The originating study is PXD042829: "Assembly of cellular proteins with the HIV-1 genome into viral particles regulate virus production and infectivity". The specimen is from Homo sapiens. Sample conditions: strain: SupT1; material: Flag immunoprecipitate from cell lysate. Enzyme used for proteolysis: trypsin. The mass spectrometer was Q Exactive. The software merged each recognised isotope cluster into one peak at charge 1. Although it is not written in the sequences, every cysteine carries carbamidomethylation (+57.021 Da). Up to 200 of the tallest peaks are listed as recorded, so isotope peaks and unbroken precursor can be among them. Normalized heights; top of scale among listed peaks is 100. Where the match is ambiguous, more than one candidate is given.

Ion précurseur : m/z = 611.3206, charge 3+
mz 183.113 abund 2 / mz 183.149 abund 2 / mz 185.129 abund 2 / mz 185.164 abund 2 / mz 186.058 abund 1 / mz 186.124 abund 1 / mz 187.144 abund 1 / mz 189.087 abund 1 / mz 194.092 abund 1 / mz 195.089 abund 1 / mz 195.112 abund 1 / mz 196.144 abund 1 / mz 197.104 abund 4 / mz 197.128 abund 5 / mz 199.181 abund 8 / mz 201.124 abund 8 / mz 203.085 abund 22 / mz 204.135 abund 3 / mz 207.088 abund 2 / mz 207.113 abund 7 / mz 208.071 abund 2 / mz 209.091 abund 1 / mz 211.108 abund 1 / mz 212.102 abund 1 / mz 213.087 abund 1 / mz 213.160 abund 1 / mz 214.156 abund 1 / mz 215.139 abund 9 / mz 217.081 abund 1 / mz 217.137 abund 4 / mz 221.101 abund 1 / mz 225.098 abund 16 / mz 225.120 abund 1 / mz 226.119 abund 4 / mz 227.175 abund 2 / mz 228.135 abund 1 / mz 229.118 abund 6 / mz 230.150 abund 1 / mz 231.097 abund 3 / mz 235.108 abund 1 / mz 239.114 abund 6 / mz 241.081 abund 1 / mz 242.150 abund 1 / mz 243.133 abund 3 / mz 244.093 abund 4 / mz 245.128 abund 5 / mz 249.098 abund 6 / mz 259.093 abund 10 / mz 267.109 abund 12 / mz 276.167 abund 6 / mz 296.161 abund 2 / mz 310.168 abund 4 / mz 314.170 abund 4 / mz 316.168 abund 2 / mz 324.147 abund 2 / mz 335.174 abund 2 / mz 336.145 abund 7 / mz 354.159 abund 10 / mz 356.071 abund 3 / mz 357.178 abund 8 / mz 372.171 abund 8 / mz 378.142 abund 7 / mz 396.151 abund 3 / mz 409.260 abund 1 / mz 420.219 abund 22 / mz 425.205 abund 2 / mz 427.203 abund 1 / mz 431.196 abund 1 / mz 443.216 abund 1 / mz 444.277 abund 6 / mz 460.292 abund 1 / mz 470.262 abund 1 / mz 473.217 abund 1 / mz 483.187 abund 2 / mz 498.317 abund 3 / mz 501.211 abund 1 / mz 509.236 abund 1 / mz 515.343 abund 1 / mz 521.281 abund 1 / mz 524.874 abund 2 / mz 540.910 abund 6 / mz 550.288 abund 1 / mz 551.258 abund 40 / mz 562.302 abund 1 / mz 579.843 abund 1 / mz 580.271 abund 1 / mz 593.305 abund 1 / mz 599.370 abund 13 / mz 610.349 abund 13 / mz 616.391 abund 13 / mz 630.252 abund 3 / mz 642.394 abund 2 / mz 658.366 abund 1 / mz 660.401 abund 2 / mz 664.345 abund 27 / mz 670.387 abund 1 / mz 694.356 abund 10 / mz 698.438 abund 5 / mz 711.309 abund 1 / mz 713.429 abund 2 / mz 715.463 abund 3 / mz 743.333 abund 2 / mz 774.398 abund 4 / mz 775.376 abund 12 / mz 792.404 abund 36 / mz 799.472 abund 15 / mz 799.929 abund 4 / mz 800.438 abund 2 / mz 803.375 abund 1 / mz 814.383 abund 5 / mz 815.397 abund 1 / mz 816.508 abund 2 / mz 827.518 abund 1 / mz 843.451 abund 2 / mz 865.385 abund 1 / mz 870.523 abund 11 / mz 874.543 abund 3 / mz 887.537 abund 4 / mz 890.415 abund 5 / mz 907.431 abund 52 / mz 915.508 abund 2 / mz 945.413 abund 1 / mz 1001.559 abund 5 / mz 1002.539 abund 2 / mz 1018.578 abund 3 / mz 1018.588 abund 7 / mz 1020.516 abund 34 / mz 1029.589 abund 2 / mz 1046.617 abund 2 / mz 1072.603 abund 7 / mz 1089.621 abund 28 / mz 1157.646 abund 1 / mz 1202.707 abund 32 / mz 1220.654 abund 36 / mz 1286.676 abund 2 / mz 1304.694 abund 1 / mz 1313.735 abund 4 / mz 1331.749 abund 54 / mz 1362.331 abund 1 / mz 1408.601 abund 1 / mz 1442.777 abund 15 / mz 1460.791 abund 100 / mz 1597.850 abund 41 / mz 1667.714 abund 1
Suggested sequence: FSHEEIAMATVTALRR (secure)
Modifications: none | Molecular formula: C79H130N24O24S | Precursor mass error: -0.6 ppm | Intensity explained: 54% | Protein: Fructose-bisphosphate aldolase A (ALDOA, P04075) | Protein positions: 244-259 | Observed mass: 1830.940 Da
Labelled peaks: 183.113 = internal TV-H2O | 185.129 = internal IA | 197.104 = internal SH-CO | 201.124 = internal TV | 203.085 = internal AM | 207.088 = internal SH-H2O | 207.113 = a2+ | 215.139 = internal EI-CO | 225.098 = internal SH | 231.097 = internal EE-CO | 235.108 = b2+ | 239.114 = internal HE-CO | 241.081 = internal EE-H2O | 243.133 = internal EI | 249.098 = internal HE-H2O | 259.093 = internal EE | 267.109 = internal HE | 296.161 = internal EIA-H2O | 314.170 = internal EIA | 316.168 = internal IAM | 354.159 = b3-H2O+ | 372.171 = b3+ | 378.142 = internal HEE-H2O | 396.151 = internal HEE | 443.216 = internal EEIA | 444.277 = y8++ | 473.217 = b8++ | 483.187 = internal SHEE | 498.317 = y4-NH3+ | 501.211 = b4+ | 509.236 = internal HEEI | 515.343 = y4+ | 562.302 = y15+++ | 599.370 = y5-NH3+ | 616.391 = y5+ | 630.252 = b5+ | 698.438 = y6-NH3+ | 715.463 = y6+ | 743.333 = b6+ | 799.472 = y7-NH3+ | 814.383 = b7+ | 816.508 = y7+ | 870.523 = y8-NH3+ | 887.537 = y8+ | 945.413 = b8+ | 1001.559 = y9-NH3+ | 1018.578 = y9+ | 1072.603 = y10-NH3+ | 1089.621 = y10+ | 1202.707 = y11+ | 1313.735 = y12-H2O+ | 1331.749 = y12+ | 1442.777 = y13-H2O+ | 1460.791 = y13+ | 1597.850 = y14+